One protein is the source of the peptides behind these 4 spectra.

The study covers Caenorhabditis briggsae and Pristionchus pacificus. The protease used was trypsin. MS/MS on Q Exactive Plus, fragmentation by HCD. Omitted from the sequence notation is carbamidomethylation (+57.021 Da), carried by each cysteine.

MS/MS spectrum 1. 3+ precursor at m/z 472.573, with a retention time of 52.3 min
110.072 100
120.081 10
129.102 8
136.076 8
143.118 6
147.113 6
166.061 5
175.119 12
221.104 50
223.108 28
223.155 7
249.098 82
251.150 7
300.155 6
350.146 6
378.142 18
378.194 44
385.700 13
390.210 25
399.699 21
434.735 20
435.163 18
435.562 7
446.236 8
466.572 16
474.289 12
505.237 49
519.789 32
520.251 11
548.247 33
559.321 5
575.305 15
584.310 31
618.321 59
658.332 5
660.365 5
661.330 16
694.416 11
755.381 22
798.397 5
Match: [-17.0265]-QHEGILHIDQSR
Chance of being right: 99%
Matched peaks: imm(H) (110.072), b2 (249.098), y5 (618.321), a2 (221.104), y4 (505.237), y6++ (378.194), b5 (548.247), y9++ (519.789), y10++ (584.310), y3 (390.210), y6 (755.381), b7++ (399.699), y7++ (434.735), b4 (435.163), b3 (378.142), b6 (661.330), p-H2O+++ (466.572), y10-H2O++ (575.305), y1 (175.119), a5 (520.251), y11+++ (435.562), internal LH (251.150), internal LH-CO (223.155), a3 (350.146), internal EGI (300.155), b7 (798.397)

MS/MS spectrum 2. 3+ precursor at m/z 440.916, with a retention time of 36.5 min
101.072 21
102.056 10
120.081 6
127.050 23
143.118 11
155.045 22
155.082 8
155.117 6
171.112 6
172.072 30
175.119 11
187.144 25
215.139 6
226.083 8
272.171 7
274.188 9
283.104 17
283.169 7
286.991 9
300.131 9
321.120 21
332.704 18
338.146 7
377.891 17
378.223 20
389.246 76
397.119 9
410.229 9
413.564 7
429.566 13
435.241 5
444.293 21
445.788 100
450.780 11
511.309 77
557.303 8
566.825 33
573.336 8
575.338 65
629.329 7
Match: GNQMILVHRPR
Chance of being right: 99%
Matched peaks: y7++ (445.788), y8++ (511.309), y6++ (389.246), y9++ (575.338), y9-NH3++ (566.825), b2 (172.072), b2-NH3 (155.045), imm(Q) (101.072), y5++ (332.704), b3-NH3 (283.104), y1 (175.119), b3 (300.131), y4++ (283.169), y2 (272.171), p-NH3+++ (435.241)

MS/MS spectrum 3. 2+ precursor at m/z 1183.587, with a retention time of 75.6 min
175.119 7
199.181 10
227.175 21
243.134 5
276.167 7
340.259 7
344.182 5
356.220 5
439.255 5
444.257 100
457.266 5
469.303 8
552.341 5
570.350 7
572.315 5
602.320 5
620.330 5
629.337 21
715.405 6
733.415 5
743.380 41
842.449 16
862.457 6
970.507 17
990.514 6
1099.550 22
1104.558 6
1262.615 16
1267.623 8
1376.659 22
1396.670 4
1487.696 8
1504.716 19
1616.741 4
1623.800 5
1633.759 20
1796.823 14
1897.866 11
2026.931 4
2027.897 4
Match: IIIETYEQNYEQVNGQPATR
Chance of being right: 99%
Matched peaks: y4 (444.257), y7 (743.380), y12 (1376.659), y10 (1099.550), b2 (227.175), y6 (629.337), y14 (1633.759), y13 (1504.716), y9 (970.507), y8 (842.449), y11 (1262.615), y15 (1796.823), y16 (1897.866), a2 (199.181), b10 (1267.623), b4 (469.303), y13-NH3 (1487.696), b5 (570.350), y2 (276.167), b3 (340.259), y1 (175.119), b8 (990.514), b6-H2O (715.405), b7 (862.457), b9 (1104.558), internal IET (344.182), internal IIET (457.266), y5 (572.315), b13 (1623.800), b5-H2O (552.341), internal IIE (356.220), internal IE (243.134), b6 (733.415), y14-NH3 (1616.741), b11 (1396.670)

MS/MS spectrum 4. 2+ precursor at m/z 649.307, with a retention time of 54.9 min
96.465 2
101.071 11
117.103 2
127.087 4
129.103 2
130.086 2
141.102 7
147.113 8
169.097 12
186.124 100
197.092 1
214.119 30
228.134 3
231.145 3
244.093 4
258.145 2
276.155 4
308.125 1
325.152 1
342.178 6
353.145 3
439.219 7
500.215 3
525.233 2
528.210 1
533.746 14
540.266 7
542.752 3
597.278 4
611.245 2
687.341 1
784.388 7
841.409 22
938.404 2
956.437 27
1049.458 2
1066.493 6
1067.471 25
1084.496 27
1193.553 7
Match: NVQDGPFTYEK
Chance of being right: 99%
Matched peaks: a2 (186.124), b2 (214.119), y8 (956.437), y9 (1084.496), y9-NH3 (1067.471), y7 (841.409), y9-H2O++ (533.746), imm(Q) (101.071), y1 (147.113), y4 (540.266), y3 (439.219), y6 (784.388), y9-H2O (1066.493), b3 (342.178), internal QD (244.093), y2 (276.155), internal VQ (228.134), y9++ (542.752), y2-H2O (258.145), y1-H2O (129.103), y1-NH3 (130.086), y5 (687.341), b3-NH3 (325.152), b2-NH3 (197.092)

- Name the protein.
  Basement membrane-specific heparan sulfate proteoglycan core protein (WBGene00099475, A0A8R1YA67, Pristionchus pacificus).